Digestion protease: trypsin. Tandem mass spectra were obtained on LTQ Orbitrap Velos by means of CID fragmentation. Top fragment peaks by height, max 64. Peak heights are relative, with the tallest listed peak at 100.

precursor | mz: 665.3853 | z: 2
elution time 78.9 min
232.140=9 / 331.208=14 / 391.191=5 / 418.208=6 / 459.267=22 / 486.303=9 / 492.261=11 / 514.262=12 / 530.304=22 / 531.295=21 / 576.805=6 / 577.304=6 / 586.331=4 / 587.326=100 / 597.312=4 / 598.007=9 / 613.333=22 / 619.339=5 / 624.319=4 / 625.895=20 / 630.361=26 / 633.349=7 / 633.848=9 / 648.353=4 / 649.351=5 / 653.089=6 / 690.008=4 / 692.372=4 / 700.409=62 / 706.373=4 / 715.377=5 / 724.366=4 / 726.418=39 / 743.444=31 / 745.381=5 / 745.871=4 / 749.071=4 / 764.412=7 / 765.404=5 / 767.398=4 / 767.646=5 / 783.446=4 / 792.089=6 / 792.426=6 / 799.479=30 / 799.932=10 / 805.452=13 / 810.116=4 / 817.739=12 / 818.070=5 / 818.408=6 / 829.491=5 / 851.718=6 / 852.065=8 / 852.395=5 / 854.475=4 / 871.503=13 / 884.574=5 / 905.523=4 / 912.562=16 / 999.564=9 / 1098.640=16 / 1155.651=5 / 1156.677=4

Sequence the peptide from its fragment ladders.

Taking the precursor at m/z 665.3853 with its charge of 2+, we get a neutral mass of 1328.756 Da.

The y series is read from the C-terminus and starts from water plus a proton (19.018):
y2 232.140: +213.122 = a gap consistent with G + R, or N + V
y3 331.208: +99.068 = V
y4 459.267: +128.059 = Q
y5 530.304: +71.037 = A
y6 587.326: +57.022 = G
y7 700.409: +113.083 = L/I
y8 799.479: +99.070 = V
y9 912.562: +113.083 = L/I
From the last y ion up to MH+: 417.20 = a gap of unknown composition

Starting from a proton (1.007), the b series reads from the N-terminus:
b(n) 418.208: +417.201 = a gap of unknown composition
b(n) 531.295: +113.087 = L/I
b(n) 630.361: +99.066 = V
b(n) 743.444: +113.083 = L/I
b(n) 871.503: +128.059 = a gap consistent with Q, or A + G
b(n) 999.564: +128.061 = Q
b(n) 1155.651: +156.087 = a gap consistent with R, or G + V
Difference between MH+ less water and the last b ion: 156.10 = R

Joining the ladders at b 1155.651 and y 232.140: 57.02 = G

Combined: [417.201]LVLGAQVGR. These steps give only the mass of each gap. L stands for leucine or isoleucine, which have the same mass.

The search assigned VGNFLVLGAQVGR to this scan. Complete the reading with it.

VGNF weighs 417.201, for the gap of 417.201.
The whole peptide comes to 1328.756 Da, against 1328.756 measured.

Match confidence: secure
Interpreted peaks:
232.140  y2
331.208  y3
418.208  b4
459.267  y4
514.262  b5-NH3
530.304  y5
531.295  b5
587.326  y6
613.333  b6-NH3
630.361  b6
700.409  y7
726.418  b7-NH3
743.444  b7
783.446  b8-NH3
799.479  y8
854.475  b9-NH3
871.503  b9
912.562  y9
999.564  b10
1155.651  b12